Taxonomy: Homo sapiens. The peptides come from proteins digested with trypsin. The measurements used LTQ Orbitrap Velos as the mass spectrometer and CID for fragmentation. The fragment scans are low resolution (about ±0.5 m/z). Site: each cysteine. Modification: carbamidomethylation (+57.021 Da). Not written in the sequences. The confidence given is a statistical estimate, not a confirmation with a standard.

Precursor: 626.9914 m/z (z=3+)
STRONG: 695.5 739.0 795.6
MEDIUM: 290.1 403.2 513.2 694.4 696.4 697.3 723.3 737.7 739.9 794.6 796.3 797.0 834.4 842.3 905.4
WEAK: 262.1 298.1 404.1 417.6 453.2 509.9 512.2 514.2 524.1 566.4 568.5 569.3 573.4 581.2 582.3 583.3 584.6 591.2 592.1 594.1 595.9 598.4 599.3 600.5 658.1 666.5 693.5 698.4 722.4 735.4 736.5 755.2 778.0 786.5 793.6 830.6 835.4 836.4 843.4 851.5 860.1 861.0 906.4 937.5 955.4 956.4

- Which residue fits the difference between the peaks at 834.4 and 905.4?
  The match is alanine (A): gap 71.0, residue mass 71.0.

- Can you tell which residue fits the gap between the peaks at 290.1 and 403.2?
  The gap is 113.1, which matches leucine or isoleucine (L/I), residue mass 113.1.

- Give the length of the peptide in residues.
  16 residues in total.

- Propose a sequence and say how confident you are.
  {"CELSGQWLAHAIQTVR[+10.0083]": 0.99}

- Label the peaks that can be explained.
  262.1: a2; 290.1: b2; 403.2: b3; 453.2: y8^2; 513.2: y4; 695.5: y12^2; 697.3: y6; 698.4: y6+i; 739.0: y13^2; 795.6: y14^2; 834.4: y7; 835.4: y7+i; 860.1: y15^2; 905.4: y8; 906.4: y8+i

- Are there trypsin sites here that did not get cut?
  Count: 0.